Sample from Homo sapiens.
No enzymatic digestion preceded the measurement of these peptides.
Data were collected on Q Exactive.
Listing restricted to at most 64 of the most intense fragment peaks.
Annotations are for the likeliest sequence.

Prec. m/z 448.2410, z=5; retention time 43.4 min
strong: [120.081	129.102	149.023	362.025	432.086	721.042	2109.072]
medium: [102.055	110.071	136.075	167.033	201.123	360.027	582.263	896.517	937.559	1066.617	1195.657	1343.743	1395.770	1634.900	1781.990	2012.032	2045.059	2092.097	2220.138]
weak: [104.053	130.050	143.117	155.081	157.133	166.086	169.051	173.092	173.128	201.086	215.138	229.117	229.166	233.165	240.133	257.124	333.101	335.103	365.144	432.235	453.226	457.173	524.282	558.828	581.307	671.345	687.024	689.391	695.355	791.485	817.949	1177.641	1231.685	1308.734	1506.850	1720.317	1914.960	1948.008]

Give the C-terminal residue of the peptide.
F, that is, phenylalanine.

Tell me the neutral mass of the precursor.
In daltons, 2236.169, from (m/z − 1.00728) × 5.

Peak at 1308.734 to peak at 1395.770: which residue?
The peaks are 87.036 apart, matching serine (S) with residue mass 87.032.

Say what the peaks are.
166.086  y1
937.559  y7
1066.617  y8
1195.657  y9
1308.734  y10
1395.770  y11
1914.960  y15
2012.032  y16
671.345  y16 3+
2109.072  y17
1177.641  y9-H2O
689.391  y11-H2O 2+
1506.850  y12-NH3
1634.900  y13-H2O
817.949  y13-H2O 2+
457.173  int. PPM(ox)D
102.055  immonium E
104.053  immonium M
120.081  immonium F

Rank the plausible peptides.
#1 KPPM(ox)DEKSLEEARKIFRF, 0.98

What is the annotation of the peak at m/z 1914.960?
m/z 1914.960 is due to y15, that is, the last 15 residues (MDEKSLEEARKIFRF), charge 1+.

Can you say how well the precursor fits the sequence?
m/z calculated: 448.2408. Resulting error: +0.5 ppm.

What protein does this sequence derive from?
Glutathione S-transferase A1 (GSTA1, P08263), residues 205 to 222; number of other genes with the same peptide: 1.

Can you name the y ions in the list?
y1, y7, y8, y9, y10, y11, y15, y16 and y17.